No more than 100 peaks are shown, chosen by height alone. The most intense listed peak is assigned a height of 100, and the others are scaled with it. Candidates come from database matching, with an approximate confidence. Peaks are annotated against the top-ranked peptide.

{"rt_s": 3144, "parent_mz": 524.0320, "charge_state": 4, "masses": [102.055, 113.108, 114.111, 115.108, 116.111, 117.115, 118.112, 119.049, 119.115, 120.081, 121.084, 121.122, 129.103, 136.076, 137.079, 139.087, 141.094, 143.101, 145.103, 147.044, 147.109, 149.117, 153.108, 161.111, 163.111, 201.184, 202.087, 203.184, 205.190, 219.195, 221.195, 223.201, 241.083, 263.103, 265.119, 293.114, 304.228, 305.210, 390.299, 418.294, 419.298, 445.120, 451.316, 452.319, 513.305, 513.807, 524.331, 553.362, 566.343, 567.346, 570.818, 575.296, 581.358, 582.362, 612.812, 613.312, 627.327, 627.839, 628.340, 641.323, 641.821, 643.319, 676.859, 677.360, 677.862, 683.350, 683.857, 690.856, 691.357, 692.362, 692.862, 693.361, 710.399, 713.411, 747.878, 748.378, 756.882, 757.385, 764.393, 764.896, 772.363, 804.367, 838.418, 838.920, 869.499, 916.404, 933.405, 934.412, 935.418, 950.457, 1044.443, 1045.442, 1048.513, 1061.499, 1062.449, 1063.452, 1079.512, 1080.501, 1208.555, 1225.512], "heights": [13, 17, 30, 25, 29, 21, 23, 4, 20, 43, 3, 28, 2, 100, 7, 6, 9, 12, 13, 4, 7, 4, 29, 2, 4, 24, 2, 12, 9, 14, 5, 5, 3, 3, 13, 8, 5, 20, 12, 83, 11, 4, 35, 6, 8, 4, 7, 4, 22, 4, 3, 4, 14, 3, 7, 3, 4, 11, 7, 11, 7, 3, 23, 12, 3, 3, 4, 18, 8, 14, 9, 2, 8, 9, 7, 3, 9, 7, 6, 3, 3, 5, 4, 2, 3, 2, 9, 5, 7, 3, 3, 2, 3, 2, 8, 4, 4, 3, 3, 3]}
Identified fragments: y1 +K[iTRAQ8plex] (451.316); y2 +D (566.343); y3 +F (713.411); y5 +GV (869.499); y6 2+ +R (513.305); y7 2+ +D (570.818); y8 2+ +N (627.839); y9 2+ +E (692.362); y10 2+ +E (756.882); y11 2+ +Y (838.418); b1 +[iTRAQ8plex]-I (418.294); b2 +Y (581.358); b3 +E (710.399); b7 2+ (612.812); b8 2+ +G (641.323); b9 2+ +V (690.856); b10 2+ +F (764.393); y9-H2O 2+ (683.350); y9-NH3 2+ (683.857); y10-H2O 2+ (747.878); a1 (390.299); a2 (553.362); int(FD) (263.103); int(YE-CO) (265.119); int(YE) (293.114); Imm-E (102.055); Imm-Y (136.076); whole tag (305.210); tag reporter (113.108); tag reporter (114.111); tag reporter (115.108); tag reporter (116.111); tag reporter (117.115); tag reporter (118.112); tag reporter (119.115); tag reporter (121.122); Imm-Y isotope (137.079); b1 isotope (419.298); y1 isotope (452.319); y6 2+ isotope (513.807); y2 isotope (567.346); b2 isotope (582.362); b7 2+ isotope (613.312); y8 2+ isotope (628.340); b8 2+ isotope (641.821); b9 2+ isotope (691.357); y9 2+ isotope (692.862); y9 2+ 2nd isotope (693.361); y10-H2O 2+ isotope (748.378); y10 2+ isotope (757.385); b10 2+ isotope (764.896); y11 2+ isotope (838.920)
Peptide candidates:
- [iTRAQ8plex]-IYEENDRGVFDK[iTRAQ8plex] (confident, 99%)
Modifications: an iTRAQ 8-plex tag on the N-terminus and an iTRAQ 8-plex tag on K12
Monoisotopic mass: 2092.1050 Da
Intensity explained: 67%
From protein: Secretogranin-3 (Scg3, P47868)
Protein positions: 162-173
Neutral mass: 2092.099 Da
Order not fixed by the main ion series: none

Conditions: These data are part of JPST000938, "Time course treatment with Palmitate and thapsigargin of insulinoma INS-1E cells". The material is from Rattus rattus. Conditions of this sample: material: INS-1E insulinoma cells; strain: INS-1E. Peptides were produced with trypsin as the protease. Instrument: LTQ Orbitrap Velos; fragmentation: HCD.